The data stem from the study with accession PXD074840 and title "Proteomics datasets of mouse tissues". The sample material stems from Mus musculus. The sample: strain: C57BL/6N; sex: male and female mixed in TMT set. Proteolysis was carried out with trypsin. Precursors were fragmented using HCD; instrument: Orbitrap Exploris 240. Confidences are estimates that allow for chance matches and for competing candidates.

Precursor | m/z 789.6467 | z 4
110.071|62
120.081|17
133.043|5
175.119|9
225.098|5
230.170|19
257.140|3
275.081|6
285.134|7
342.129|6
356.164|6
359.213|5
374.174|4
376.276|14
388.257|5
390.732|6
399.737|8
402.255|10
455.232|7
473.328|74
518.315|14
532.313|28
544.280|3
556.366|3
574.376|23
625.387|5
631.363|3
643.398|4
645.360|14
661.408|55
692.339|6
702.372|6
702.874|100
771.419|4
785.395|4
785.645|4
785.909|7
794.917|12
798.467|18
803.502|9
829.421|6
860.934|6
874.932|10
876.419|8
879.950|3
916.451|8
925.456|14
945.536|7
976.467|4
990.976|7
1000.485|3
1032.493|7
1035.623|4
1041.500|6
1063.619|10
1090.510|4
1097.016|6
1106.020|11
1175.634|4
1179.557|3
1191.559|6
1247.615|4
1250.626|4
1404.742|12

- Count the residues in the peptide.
  21 residues long.

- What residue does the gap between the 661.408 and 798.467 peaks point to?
  A difference of 137.059 is observed; it matches histidine (H), residue mass 137.059.

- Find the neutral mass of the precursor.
  Computed: 3154.558 Da. Method: (m/z − 1.00728) × 4.

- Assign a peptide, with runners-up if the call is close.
  [TMT6plex]-ESK[TMT6plex]PYPEDPSC[Carbamidomethyl]TMTEFHSTPK[TMT6plex]
Conf.: confident, 99%

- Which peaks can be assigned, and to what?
  376.276 → y1
473.328 → y2
574.376 → y3
661.408 → y4
798.467 → y5
399.737 → y5^2
945.536 → y6
1175.634 → y8
876.419 → y13^2
359.213 → b1
803.502 → b3
402.255 → b3^2
1063.619 → b5
532.313 → b5^2
645.360 → b7^2
1404.742 → b8
702.874 → b8^2
794.917 → b10^2
874.932 → b11^2
925.456 → b12^2
990.976 → b13^2
1041.500 → b14^2
1106.020 → b15^2
1179.557 → b16^2
556.366 → y3-H2O
643.398 → y4-H2O
390.732 → y5-H2O^2
785.909 → b10-H2O^2
916.451 → b12-H2O^2
1032.493 → b14-H2O^2
1097.016 → b15-H2O^2
1035.623 → a5
785.395 → precursor-NH3^4
225.098 → int(HS)
257.140 → int(FH-CO)
285.134 → int(FH)
342.129 → int(PED)
110.071 → immonium H
120.081 → immonium F
133.043 → immonium C(cam)
230.170 → intact tag
785.645 → precursor-NH3^4+i

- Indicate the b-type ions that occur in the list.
  b1, b3, b5, b7, b8, b10, b11, b12, b13, b14, b15 and b16.

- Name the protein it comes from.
  Aminopeptidase N (Anpep, P97449), residues 253 to 273.

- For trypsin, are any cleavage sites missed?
  Missed sites: 0.

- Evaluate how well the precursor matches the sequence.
  Compared with the calculated m/z (789.6463), the error amounts to +0.5 ppm.